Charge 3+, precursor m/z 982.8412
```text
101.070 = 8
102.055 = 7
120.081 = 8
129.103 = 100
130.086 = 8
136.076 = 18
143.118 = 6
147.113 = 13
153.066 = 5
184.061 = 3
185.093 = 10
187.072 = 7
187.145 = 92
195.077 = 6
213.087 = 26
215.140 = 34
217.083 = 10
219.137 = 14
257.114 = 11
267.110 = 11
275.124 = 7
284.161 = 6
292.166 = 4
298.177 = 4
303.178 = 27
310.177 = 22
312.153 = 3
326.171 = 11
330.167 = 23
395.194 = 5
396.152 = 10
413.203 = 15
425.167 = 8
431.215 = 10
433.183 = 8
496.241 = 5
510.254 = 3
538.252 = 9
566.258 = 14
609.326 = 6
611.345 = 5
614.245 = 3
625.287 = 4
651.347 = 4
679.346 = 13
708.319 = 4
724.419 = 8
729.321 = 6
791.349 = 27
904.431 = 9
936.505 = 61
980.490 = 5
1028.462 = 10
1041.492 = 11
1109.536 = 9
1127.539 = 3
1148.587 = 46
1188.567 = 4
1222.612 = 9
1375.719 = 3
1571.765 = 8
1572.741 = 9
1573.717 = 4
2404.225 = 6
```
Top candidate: TLDTLGIEHEIFSDVKPDPDLSTIYK [99%]
PTMs: none; Chemical formula: C133H208N30O45; Theoretical neutral mass: 2945.4910 Da; Bonds covered: 10 of 25; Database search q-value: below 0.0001; From protein: Aldehyde-alcohol dehydrogenase (adhE, A0A0B7H3C5); Measured neutral mass: 2945.502 Da; Residues the ladder does not order: T1-L2, L5-D14, V15-K16, P17-D18, P19-D20, S22-I24
Assignments: 102.055 = imm(E) | 120.081 = imm(F) | 129.103 = y1-H2O | 130.086 = y1-NH3 | 136.076 = imm(Y) | 147.113 = y1 | 185.093 = int PD-CO | 187.145 = a2 | 213.087 = int PD | 215.140 = b2 | 217.083 = int DT | 267.110 = int EH | 292.166 = y2-H2O | 310.177 = y2 | 312.153 = b3-H2O | 326.171 = int PDL | 330.167 = b3 | 396.152 = int EHE | 413.203 = b4-H2O | 425.167 = int PDPD | 431.215 = b4 | 538.252 = int PDPDL | 611.345 = y5 | 625.287 = int PDPDLS | 724.419 = y6 | 936.505 = y8 | 1148.587 = y10 | 1571.765 = b14

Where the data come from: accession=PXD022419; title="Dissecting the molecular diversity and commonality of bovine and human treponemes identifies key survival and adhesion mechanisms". Recorded for this sample: material: cell pellet. The enzyme used for digestion was trypsin. Measurements were performed with Q Exactive as the instrument.